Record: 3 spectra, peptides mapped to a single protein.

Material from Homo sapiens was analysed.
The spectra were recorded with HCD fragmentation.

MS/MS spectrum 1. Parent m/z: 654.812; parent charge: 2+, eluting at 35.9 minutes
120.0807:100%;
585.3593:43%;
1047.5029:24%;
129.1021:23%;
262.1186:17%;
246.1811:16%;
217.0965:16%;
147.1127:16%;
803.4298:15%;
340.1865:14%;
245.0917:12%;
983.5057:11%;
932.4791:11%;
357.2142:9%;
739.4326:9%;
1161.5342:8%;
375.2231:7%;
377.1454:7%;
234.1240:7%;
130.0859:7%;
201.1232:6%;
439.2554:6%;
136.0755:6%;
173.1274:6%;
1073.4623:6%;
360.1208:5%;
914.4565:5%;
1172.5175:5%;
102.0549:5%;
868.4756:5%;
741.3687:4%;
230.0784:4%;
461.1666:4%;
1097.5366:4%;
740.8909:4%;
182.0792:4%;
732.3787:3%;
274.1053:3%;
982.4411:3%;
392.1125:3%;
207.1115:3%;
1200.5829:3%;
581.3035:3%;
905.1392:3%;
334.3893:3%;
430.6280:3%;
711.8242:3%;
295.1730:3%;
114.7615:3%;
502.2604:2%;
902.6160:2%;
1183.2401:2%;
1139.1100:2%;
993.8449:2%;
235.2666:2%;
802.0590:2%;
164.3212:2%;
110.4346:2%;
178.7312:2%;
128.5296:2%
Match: FNDEM(ox)APIEVK
ID confidence: 99%
Fragment matches: 102.0549 immonium E; 120.0807 immonium F; 129.1021 y1-H2O+; 130.0859 y1-NH3+; 147.1127 y1+; 230.0784 internal-ND; 234.1240 a2+; 245.0917 b2-NH3+; 246.1811 y2+; 262.1186 b2+; 340.1865 internal-PIE; 357.2142 y3-H2O+; 360.1208 b3-NH3+; 375.2231 y3+; 377.1454 b3+; 392.1125 internal-DEM(ox); 439.2554 internal-PIEV; 585.3593 y5+; 739.4326 y7-CH4SO+; 803.4298 y7+; 868.4756 y8-CH4SO+; 914.4565 y8-H2O+; 932.4791 y8+; 983.5057 y9-CH4SO+; 1047.5029 y9+

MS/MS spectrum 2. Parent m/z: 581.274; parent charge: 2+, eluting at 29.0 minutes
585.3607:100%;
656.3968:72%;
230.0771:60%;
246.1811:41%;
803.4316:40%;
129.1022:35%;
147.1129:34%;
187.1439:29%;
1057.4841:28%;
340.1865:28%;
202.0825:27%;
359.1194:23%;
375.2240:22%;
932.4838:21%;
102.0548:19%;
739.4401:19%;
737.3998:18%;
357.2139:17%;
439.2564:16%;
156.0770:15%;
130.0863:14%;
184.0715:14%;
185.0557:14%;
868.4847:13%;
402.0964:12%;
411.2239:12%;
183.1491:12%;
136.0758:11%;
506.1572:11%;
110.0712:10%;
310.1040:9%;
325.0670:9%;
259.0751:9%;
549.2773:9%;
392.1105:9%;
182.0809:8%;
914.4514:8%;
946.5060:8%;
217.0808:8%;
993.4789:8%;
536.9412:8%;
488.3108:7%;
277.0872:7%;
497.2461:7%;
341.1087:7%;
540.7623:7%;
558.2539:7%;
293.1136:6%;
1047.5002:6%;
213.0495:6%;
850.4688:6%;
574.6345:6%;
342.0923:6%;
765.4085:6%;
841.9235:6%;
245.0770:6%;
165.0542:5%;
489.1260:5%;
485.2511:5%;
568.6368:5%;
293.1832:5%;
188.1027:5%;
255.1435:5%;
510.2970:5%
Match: NDEM(ox)APIEVK
ID confidence: 99%
Fragment matches: 102.0548 immonium E; 129.1022 y1-H2O+; 130.0863 y1-NH3+; 147.1129 y1+; 202.0825 a2+; 213.0495 b2-NH3+; 217.0808 internal-DE-CO; 230.0771 b2+; 245.0770 internal-DE; 246.1811 y2+; 259.0751 internal-EM(ox)-H2O; 277.0872 internal-EM(ox); 293.1832 y5++; 340.1865 internal-PIE; 341.1087 b3-H2O+; 342.0923 b3-NH3+; 357.2139 y3-H2O+; 359.1194 b3+; 375.2240 y3+; 392.1105 internal-DEM(ox); 411.2239 internal-APIE; 439.2564 internal-PIEV; 488.3108 y4+; 489.1260 b4-NH3+; 506.1572 b4+; 549.2773 parent-CH4SO++; 585.3607 y5+; 656.3968 y6+; 803.4316 y7+; 932.4838 y8+; 1047.5002 y9+

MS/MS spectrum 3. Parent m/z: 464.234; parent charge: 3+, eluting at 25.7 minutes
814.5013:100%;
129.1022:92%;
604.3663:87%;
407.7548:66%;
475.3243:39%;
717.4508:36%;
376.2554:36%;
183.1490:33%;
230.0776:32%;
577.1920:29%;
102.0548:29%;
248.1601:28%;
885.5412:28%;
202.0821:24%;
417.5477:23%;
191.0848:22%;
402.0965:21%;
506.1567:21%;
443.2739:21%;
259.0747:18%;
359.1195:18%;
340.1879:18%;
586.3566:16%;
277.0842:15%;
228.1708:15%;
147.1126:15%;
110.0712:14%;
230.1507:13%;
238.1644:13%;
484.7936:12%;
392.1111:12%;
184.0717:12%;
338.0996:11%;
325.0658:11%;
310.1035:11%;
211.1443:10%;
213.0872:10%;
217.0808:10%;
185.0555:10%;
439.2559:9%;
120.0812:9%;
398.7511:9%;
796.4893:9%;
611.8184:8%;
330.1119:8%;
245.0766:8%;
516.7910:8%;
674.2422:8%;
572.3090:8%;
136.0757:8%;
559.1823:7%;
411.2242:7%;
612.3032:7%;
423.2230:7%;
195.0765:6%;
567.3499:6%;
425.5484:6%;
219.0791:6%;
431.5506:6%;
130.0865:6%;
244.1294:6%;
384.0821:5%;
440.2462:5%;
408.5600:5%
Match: NDEM(ox)APIEVKTK
ID confidence: 99%
Fragment matches: 102.0548 immonium E; 129.1022 y1-H2O+; 130.0865 y1-NH3+; 147.1126 y1+; 183.1490 internal-PI-CO; 191.0848 internal-M(ox)A-CO; 202.0821 a2+; 211.1443 internal-PI; 217.0808 internal-DE-CO; 219.0791 internal-M(ox)A; 228.1708 internal-VK; 230.0776 b2+; 230.1507 y2-H2O+; 238.1644 y4++; 245.0766 internal-DE; 248.1601 y2+; 259.0747 internal-EM(ox)-H2O; 277.0842 internal-EM(ox); 340.1879 internal-PIE; 359.1195 b3+; 376.2554 y3+; 392.1111 internal-DEM(ox); 398.7511 y7-H2O++; 407.7548 y7++; 411.2242 internal-APIE; 439.2559 internal-PIEV; 443.2739 y8++; 475.3243 y4+; 484.7936 y9-CH4SO++; 506.1567 b4+; 516.7910 y9++; 559.1823 b5-H2O+; 567.3499 internal-PIEVK; 572.3090 y10-H2O++; 577.1920 b5+; 586.3566 y5-H2O+; 604.3663 y5+; 674.2422 b6+; 717.4508 y6+; 796.4893 y7-H2O+; 814.5013 y7+; 885.5412 y8+

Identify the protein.
3-ketoacyl-CoA thiolase, mitochondrial (ACAA2, P42765).

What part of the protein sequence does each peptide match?
FNDEMAPIEVK (199-209), NDEMAPIEVK (200-209), NDEMAPIEVKTK (200-211).

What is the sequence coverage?
3% coverage, from 13 of 397 residues.